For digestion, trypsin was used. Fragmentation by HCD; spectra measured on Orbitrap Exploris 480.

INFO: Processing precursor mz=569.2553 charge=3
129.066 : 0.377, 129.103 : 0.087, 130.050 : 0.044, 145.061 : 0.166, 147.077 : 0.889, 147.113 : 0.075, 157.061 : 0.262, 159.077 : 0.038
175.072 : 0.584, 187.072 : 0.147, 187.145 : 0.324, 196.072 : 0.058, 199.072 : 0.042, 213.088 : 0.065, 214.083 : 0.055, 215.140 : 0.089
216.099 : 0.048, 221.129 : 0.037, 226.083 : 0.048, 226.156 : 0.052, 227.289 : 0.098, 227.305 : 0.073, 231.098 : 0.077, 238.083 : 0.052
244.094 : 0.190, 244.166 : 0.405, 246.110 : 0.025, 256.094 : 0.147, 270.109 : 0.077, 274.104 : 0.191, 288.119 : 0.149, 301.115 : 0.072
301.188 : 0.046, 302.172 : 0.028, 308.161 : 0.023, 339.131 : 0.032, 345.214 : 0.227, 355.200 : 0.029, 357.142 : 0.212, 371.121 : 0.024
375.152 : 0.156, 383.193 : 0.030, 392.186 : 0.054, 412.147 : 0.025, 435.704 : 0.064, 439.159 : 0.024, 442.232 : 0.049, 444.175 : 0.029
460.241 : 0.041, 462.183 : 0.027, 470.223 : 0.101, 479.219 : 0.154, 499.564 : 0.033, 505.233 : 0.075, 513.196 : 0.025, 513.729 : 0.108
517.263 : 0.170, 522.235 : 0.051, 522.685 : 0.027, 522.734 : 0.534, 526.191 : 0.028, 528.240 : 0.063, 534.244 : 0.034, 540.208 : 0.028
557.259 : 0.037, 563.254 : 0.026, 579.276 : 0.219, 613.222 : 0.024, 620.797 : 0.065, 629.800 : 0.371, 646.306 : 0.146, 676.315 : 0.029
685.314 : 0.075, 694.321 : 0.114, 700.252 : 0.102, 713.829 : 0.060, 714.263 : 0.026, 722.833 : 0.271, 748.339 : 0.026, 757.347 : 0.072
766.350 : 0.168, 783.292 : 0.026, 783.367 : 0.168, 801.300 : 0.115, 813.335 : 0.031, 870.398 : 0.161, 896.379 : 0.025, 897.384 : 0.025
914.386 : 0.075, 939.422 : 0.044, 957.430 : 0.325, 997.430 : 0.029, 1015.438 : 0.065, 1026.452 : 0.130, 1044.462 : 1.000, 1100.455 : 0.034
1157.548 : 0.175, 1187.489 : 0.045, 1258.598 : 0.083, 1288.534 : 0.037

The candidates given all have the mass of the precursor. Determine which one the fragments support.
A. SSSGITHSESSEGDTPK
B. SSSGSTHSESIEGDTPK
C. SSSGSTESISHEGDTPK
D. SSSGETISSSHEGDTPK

Result: D, SSSGETISSSHEGDTPK. Tally of matched b and y ions: 11 for A, 10 for B, 14 for C and 22 for D.

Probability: 99%
Fragment matches:
y10: 1044.462
a2: 147.077
b2: 175.072
y10^2+: 522.734
y2: 244.166
y12^2+: 629.800
y9: 957.430
internal TI-28: 187.145
y14^2+: 722.833
b2-18: 157.061
y3: 345.214
y11^2+: 579.276
internal SGE: 274.104
b3-18: 244.094
y11: 1157.548
y5: 517.263
y7: 783.367
y15^2+: 766.350
internal SG: 145.061
y8: 870.398
internal SGET: 375.152
y9^2+: 479.219
internal GET: 288.119
internal SGE-18: 256.094
internal GE: 187.072
y6: 646.306
y10-18: 1026.452
y13^2+: 694.321
y10-18^2+: 513.729
internal TI: 215.140
y1-18: 129.103
y12: 1258.598
internal ET: 231.098
internal GET-18: 270.109
y1: 147.113
y13-18^2+: 685.314
y15-18^2+: 757.347
b4-18: 301.115
y12-18^2+: 620.797
internal ET-18: 213.088
y8^2+: 435.704
y14-18^2+: 713.829
y7^2+: 392.186
y2-18: 226.156
y4-18: 442.232
y9-18: 939.422
y4: 460.241
internal GE-28: 159.077
internal TIS: 302.172
parent-18^3+: 563.254
internal HEGD: 439.159